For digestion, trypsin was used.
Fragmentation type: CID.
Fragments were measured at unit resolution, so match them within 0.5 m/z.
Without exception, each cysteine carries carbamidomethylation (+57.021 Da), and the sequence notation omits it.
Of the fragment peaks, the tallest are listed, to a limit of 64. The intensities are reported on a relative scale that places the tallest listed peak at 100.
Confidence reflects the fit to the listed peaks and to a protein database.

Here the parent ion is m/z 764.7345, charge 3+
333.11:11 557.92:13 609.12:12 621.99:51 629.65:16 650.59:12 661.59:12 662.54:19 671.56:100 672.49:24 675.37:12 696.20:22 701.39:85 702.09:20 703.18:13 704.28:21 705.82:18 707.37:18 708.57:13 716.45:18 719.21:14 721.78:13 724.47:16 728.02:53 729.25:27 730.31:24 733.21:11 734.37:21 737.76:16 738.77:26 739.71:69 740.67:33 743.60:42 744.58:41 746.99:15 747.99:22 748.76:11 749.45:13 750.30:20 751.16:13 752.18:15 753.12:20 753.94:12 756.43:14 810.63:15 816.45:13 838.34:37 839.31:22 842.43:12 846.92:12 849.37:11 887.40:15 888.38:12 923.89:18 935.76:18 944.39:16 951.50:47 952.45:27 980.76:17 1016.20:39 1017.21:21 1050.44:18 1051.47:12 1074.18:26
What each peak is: nothing assigned
Candidates, best first: no reliable match
Precursor neutral mass: 2291.182 Da